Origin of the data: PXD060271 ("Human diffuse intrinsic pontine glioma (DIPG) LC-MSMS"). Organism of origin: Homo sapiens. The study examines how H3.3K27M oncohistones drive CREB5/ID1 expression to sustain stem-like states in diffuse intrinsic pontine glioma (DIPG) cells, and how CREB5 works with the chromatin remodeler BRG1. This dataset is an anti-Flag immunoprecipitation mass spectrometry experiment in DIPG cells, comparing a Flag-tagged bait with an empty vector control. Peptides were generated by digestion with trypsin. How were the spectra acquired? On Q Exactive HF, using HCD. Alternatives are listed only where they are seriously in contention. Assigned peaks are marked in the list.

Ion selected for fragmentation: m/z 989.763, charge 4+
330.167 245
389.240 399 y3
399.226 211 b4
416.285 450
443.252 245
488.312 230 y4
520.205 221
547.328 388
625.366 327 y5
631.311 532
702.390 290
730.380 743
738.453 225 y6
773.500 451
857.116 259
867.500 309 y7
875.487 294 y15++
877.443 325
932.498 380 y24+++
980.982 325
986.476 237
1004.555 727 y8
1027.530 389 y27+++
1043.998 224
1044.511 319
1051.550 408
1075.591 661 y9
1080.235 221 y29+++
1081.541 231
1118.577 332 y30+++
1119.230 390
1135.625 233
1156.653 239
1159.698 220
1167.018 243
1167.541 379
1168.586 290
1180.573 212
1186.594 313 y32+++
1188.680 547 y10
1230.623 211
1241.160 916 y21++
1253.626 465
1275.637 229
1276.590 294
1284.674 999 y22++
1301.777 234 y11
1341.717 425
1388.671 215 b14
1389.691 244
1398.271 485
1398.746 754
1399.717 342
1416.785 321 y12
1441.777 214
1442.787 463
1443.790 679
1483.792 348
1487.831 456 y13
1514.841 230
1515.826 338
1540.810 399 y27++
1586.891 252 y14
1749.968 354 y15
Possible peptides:
- VVAEGFDSAN(deam)GINISPDDKYIYVADILAHEIHVLEK - 0.40
- VVAEGFDSANGIN(deam)ISPDDKYIYVADILAHEIHVLEK - 0.25
- VVAEGFDSANGINISPDDKYIYVADILAHEIHVLEK at M+1 - 0.25
Precursor neutral mass: 3955.023 Da